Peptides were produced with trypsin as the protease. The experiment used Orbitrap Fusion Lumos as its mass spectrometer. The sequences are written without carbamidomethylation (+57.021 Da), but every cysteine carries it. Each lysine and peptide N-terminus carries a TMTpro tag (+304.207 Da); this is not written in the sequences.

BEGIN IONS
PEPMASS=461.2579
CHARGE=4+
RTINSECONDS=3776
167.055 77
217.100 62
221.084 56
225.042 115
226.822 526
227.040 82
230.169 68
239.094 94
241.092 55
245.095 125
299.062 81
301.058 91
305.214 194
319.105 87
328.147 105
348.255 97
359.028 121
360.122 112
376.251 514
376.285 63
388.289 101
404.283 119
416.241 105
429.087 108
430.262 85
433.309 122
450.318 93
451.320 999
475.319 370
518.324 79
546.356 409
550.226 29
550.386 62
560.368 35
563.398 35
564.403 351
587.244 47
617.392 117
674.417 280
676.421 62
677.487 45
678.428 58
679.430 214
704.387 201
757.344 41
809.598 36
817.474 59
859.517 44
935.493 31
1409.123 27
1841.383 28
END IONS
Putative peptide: AVAAGM(ox)NPMDLK
ID confidence: 0.90
Lower-ranked matches: AVAAGMNPM(ox)DLK, probability 0.10
PTMs: oxidation on M6 | Precursor mass error: -0.6 ppm | Share of listed intensity explained: 53% | Backbone bonds with an ion: 9 of 11 | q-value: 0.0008 | Measured neutral mass: 1841.002 Da
Matched peaks (first sequence):
305.214,cleaved tag
319.105,int. GM(ox)N
348.255,a1
376.251,b1
433.309,y1-H2O
451.320,y1
475.319,b2
546.356,b3
564.403,y2
617.392,b4
674.417,b5
679.430,y3
935.493,b7